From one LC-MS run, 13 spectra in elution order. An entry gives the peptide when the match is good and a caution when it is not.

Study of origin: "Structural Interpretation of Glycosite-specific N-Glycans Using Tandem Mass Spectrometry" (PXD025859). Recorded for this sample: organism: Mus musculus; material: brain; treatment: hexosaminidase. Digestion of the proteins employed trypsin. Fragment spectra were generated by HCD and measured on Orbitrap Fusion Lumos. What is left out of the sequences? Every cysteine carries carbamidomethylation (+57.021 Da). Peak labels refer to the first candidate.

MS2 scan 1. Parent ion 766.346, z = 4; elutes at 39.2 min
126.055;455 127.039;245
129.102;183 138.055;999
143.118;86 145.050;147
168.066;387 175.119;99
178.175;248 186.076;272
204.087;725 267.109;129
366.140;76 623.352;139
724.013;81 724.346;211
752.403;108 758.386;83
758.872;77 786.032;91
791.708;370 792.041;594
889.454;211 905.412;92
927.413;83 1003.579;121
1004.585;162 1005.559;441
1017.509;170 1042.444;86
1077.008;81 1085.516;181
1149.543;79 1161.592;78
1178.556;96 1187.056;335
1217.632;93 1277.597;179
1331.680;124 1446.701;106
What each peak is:
* 175.119 = y1
* 623.352 = y5
* 752.403 = y6
* 889.454 = y7
* 1017.509 = y8
* 1217.632 = y10
* 1331.680 = y11
* 1446.701 = y12
* 267.109 = b2
* 724.346 = b6
* 138.055 = oxonium HexNAc fragment
* 168.066 = oxonium HexNAc-2H2O
* 186.076 = oxonium HexNAc-H2O
* 204.087 = oxonium HexNAc
* 366.140 = oxonium HexHexNAc
* 724.013 = Y0+++
* 791.708 = Y1+++
* 1085.516 = Y0++
* 1187.056 = Y1++
* 792.041 = Y1+++ M+1
Proposed sequence: HEN[+892.3172]NTKDNSIQHEFSLTR - 90%

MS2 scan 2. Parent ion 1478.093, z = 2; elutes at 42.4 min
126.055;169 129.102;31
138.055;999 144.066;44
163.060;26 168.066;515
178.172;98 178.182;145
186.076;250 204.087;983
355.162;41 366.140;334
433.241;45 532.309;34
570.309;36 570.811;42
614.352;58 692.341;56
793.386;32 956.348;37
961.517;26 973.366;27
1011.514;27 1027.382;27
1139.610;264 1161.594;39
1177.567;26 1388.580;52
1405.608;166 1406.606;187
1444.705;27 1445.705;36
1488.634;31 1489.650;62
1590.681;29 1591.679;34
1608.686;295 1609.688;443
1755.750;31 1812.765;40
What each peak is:
* 433.241 = y4
* 532.309 = y5
* 692.341 = y6
* 793.386 = y7
* 973.366 = b8
* 129.102 = y1-H2O
* 956.348 = b8-NH3
* 1027.382 = b9-NH3
* 138.055 = oxonium HexNAc fragment
* 144.066 = oxonium HexNAc fragment
* 168.066 = oxonium HexNAc-2H2O
* 186.076 = oxonium HexNAc-H2O
* 204.087 = oxonium HexNAc
* 366.140 = oxonium HexHexNAc
* 1405.608 = Y0
* 1608.686 = Y1
* 1406.606 = Y0 M+1
* 1609.688 = Y1 M+1
Proposed sequence: DYGNYTCVATNK carrying about 1550 Da of N-glycan of unsettled composition - 90%

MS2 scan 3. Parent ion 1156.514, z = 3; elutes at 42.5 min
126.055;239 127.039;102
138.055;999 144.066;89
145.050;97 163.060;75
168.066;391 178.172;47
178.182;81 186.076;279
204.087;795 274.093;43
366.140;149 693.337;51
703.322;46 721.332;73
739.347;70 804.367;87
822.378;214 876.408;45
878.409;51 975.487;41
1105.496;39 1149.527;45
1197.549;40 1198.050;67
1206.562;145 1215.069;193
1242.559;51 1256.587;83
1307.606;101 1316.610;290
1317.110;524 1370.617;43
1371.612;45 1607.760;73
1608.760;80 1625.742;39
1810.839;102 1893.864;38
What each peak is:
* 1607.760 = y14
* 721.332 = b6
* 822.378 = b7
* 1105.496 = b10
* 1242.559 = b11
* 1370.617 = b12
* 1893.864 = b16
* 1307.606 = y11-NH3
* 703.322 = b6-H2O
* 693.337 = a6
* 138.055 = oxonium HexNAc fragment
* 144.066 = oxonium HexNAc fragment
* 168.066 = oxonium HexNAc-2H2O
* 186.076 = oxonium HexNAc-H2O
* 204.087 = oxonium HexNAc
* 366.140 = oxonium HexHexNAc
* 1215.069 = Y0++
* 1316.610 = Y1++
* 1317.110 = Y1++ M+1
* 1371.612 = b12 M+1
* 1608.760 = y14 M+1
Proposed sequence: FTFTSHTPGEHQICLHSNSTK carrying about 1038 Da of N-glycan of unsettled composition - 90%

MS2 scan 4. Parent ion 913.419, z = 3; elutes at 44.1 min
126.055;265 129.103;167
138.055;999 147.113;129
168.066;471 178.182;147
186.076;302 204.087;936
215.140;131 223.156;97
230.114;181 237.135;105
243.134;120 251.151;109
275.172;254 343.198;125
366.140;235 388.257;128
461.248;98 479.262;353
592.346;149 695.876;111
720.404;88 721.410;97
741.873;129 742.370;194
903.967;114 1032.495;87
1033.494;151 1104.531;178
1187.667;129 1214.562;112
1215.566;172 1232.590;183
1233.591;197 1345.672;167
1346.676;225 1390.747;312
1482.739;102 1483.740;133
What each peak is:
* 147.113 = y1
* 275.172 = y3
* 343.198 = b6++
* 129.103 = y1-H2O
* 138.055 = oxonium HexNAc fragment
* 168.066 = oxonium HexNAc-2H2O
* 186.076 = oxonium HexNAc-H2O
* 204.087 = oxonium HexNAc
* 366.140 = oxonium HexHexNAc
* 695.876 = Y1++
* 1187.667 = Y0
* 1390.747 = Y1
* 215.140 = internal IT
Proposed sequence: KNITDLVEGAK plus an N-glycan near 1550 Da; its composition is open, taking the precursor as the M+1 isotope peak - 90%

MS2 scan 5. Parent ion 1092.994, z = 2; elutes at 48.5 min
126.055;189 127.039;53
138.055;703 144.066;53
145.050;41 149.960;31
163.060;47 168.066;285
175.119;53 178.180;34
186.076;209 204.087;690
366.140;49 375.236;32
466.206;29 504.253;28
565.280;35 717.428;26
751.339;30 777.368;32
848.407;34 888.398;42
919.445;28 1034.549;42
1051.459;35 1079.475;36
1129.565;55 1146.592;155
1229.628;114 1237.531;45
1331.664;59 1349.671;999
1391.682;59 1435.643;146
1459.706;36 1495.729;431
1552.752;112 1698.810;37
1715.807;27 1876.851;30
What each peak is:
* 175.119 = y1
* 375.236 = y3
* 717.428 = y6
* 138.055 = oxonium HexNAc fragment
* 144.066 = oxonium HexNAc fragment
* 168.066 = oxonium HexNAc-2H2O
* 186.076 = oxonium HexNAc-H2O
* 204.087 = oxonium HexNAc
* 366.140 = oxonium HexHexNAc
* 1146.592 = Y0
* 1349.671 = Y1
* 1495.729 = Y1+Fuc
* 1552.752 = Y2
* 1698.810 = Y2+Fuc
* 1876.851 = Y4
Proposed sequence: WENQTLSLR carrying about 1038 Da of N-glycan of unsettled composition - 90%

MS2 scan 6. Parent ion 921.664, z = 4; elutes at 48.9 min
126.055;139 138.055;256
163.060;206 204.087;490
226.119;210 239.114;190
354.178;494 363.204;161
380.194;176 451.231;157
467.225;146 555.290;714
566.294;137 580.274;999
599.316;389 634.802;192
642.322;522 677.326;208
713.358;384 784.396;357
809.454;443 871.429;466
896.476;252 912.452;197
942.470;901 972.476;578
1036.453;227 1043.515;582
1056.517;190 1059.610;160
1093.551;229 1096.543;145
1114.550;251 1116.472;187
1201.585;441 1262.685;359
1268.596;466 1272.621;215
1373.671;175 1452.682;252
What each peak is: no ion series assigned
Proposed sequence: unidentified

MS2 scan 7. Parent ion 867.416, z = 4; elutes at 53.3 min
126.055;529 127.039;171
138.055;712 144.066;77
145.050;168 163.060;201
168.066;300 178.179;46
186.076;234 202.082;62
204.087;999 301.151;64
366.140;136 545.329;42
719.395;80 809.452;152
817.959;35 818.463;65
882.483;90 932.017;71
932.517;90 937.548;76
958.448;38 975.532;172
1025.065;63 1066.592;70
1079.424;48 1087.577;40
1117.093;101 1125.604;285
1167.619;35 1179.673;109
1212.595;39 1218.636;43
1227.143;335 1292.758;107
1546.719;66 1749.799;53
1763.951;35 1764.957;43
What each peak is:
* 809.452 = y7
* 937.548 = y8
* 1066.592 = y9
* 1179.673 = y10
* 1292.758 = y11
* 817.959 = y14++
* 1763.951 = y15
* 882.483 = y15++
* 932.017 = y16++
* 975.532 = y17++
* 1025.065 = y18++
* 202.082 = b2
* 301.151 = b3
* 958.448 = b9
* 138.055 = oxonium HexNAc fragment
* 144.066 = oxonium HexNAc fragment
* 168.066 = oxonium HexNAc-2H2O
* 186.076 = oxonium HexNAc-H2O
* 204.087 = oxonium HexNAc
* 366.140 = oxonium HexHexNAc
* 1125.604 = Y0++
* 1227.143 = Y1++
* 818.463 = y14++ M+1
* 932.517 = y16++ M+1
* 1764.957 = y15 M+1
Proposed sequence: SN[+1216.4229]VSVEENVILEKPSHVELK - 90%

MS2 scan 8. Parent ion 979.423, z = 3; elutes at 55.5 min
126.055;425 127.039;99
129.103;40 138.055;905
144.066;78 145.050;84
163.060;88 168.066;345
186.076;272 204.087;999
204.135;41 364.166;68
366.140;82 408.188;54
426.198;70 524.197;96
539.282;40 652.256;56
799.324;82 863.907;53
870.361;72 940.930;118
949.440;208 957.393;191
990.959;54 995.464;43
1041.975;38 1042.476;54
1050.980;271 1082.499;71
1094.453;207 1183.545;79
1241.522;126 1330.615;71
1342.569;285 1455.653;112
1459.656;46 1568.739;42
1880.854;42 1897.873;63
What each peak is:
* 204.135 = y2
* 364.166 = y3
* 524.197 = y4
* 652.256 = y5
* 799.324 = y6
* 870.361 = y7
* 957.393 = y8
* 1094.453 = y9
* 1241.522 = y10
* 1342.569 = y11
* 1455.653 = y12
* 1568.739 = y13
* 863.907 = y15++
* 129.103 = y1-H2O
* 426.198 = b5-NH3
* 539.282 = b6-NH3
* 138.055 = oxonium HexNAc fragment
* 144.066 = oxonium HexNAc fragment
* 168.066 = oxonium HexNAc-2H2O
* 186.076 = oxonium HexNAc-H2O
* 204.087 = oxonium HexNAc
* 366.140 = oxonium HexHexNAc
* 949.440 = Y0++
* 1050.980 = Y1++
* 1897.873 = Y0
Proposed sequence: GNGTLITFHSAFQCCGK plus an N-glycan near 1038 Da; its composition is open - 90%

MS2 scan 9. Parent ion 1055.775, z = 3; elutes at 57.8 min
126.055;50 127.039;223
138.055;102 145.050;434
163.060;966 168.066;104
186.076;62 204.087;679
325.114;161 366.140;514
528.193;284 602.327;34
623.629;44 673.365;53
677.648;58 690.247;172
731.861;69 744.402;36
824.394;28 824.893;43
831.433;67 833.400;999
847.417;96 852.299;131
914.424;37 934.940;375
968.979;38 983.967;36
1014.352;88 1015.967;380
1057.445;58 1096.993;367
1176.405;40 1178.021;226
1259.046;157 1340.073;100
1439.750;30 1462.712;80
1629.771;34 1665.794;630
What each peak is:
* 602.327 = y5
* 673.365 = y6
* 744.402 = y7
* 831.433 = y8
* 138.055 = oxonium HexNAc fragment
* 168.066 = oxonium HexNAc-2H2O
* 186.076 = oxonium HexNAc-H2O
* 204.087 = oxonium HexNAc
* 366.140 = oxonium HexHexNAc
* 528.193 = oxonium Hex2HexNAc
* 623.629 = Y2+++
* 677.648 = Y3+++
* 731.861 = Y0++
* 833.400 = Y1++
* 934.940 = Y2++
* 1015.967 = Y3++
* 1096.993 = Y4++
* 1178.021 = Y5++
* 1462.712 = Y0
* 1665.794 = Y1
Proposed sequence: SLWN[+1702.5813]MSAANNNIK - 90%

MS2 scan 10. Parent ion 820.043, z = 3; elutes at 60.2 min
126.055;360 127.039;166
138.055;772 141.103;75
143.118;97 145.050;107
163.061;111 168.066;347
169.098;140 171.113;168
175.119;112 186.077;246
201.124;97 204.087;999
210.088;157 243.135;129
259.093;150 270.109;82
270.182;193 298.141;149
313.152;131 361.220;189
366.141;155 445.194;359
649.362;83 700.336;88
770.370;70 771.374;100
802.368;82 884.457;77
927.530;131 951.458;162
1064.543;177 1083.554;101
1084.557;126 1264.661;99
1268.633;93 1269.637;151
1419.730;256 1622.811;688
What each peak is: no ion series assigned
Proposed sequence: no reliable match

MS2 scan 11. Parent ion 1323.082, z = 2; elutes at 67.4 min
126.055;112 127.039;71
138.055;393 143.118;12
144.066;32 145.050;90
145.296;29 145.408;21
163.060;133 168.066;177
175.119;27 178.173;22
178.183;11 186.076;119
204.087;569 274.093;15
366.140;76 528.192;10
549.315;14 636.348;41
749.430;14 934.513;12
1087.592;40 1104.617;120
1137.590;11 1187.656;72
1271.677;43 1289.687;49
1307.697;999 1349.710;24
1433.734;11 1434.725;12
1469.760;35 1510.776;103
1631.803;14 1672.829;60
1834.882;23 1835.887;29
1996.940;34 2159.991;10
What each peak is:
* 175.119 = y1
* 549.315 = y4
* 636.348 = y5
* 749.430 = y6
* 934.513 = y8
* 143.118 = a2
* 138.055 = oxonium HexNAc fragment
* 144.066 = oxonium HexNAc fragment
* 168.066 = oxonium HexNAc-2H2O
* 186.076 = oxonium HexNAc-H2O
* 204.087 = oxonium HexNAc
* 366.140 = oxonium HexHexNAc
* 528.192 = oxonium Hex2HexNAc
* 1104.617 = Y0
* 1307.697 = Y1
* 1510.776 = Y2
* 1672.829 = Y3
* 1834.882 = Y4
* 1996.940 = Y5
* 1835.887 = Y4 M+1
Proposed sequence: GIAN[+1540.5285]LSNFIR - 90%

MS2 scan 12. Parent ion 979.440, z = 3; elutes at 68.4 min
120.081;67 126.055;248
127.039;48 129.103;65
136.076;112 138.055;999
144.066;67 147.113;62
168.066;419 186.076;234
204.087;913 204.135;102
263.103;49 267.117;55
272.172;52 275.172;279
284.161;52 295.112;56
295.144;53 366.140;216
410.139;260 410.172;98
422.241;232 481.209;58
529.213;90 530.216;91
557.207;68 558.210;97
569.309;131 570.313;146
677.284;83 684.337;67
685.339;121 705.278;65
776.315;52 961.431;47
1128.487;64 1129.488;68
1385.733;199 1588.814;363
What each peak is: no ion series assigned
Proposed sequence: none found

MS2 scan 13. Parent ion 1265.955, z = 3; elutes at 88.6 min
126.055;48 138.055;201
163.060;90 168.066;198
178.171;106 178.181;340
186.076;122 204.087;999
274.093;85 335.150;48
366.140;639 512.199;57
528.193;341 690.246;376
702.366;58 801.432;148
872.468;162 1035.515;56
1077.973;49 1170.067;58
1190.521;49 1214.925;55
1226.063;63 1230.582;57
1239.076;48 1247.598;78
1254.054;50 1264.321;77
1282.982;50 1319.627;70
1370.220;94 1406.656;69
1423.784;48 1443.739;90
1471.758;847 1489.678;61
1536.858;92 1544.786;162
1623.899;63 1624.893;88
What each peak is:
* 335.150 = y2
* 702.366 = b6
* 801.432 = b7
* 872.468 = b8
* 1423.784 = b13
* 1536.858 = b14
* 1623.899 = b15
* 138.055 = oxonium HexNAc fragment
* 168.066 = oxonium HexNAc-2H2O
* 186.076 = oxonium HexNAc-H2O
* 204.087 = oxonium HexNAc
* 366.140 = oxonium HexHexNAc
* 528.193 = oxonium Hex2HexNAc
* 1370.220 = Y0++
* 1471.758 = Y1++
* 1624.893 = b15 M+1
Proposed sequence: AAPYWIVAPQNLVLSPGENGTLICR with an N-glycan of about 1054 Da, composition not settled, taking the precursor as the M+2 isotope peak - 90%